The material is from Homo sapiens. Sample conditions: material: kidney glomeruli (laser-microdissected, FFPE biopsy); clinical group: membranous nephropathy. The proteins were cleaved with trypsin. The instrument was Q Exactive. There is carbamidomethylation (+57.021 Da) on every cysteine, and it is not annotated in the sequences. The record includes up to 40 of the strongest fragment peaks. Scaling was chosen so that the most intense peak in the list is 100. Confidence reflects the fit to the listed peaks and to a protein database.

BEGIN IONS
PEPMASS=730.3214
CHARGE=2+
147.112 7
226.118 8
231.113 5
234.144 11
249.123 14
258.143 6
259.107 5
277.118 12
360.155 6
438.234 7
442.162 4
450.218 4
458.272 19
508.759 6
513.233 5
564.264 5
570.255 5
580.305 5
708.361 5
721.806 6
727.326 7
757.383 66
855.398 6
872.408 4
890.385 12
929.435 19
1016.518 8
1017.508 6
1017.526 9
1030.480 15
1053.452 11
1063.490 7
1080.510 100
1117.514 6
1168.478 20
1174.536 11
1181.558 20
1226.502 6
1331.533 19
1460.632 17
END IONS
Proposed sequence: KYDYYYNTDSK
Reliability: high
PTMs: none
Elemental formula: C67H90N14O23
Monoisotopic mass: 1458.6303 Da
Bond coverage: 9 of 10
Taxon: Homo sapiens
Order not fixed by the main ion series: T8-D9
Explained peaks:
| m/z | ion |
|---|---|
| 147.11 | y_1 |
| 234.14 | y_2 |
| 442.16 | int. YDY |
| 450.22 | y_4 |
| 564.26 | y_5 |
| 570.26 | b_4 |
| 721.81 | prec-NH3²⁺ |
| 727.33 | y_6 |
| 890.39 | y_7 |
| 1053.45 | y_8 |
| 1168.48 | y_9 |
| 1226.50 | b_9 |
| 1331.53 | y_10 |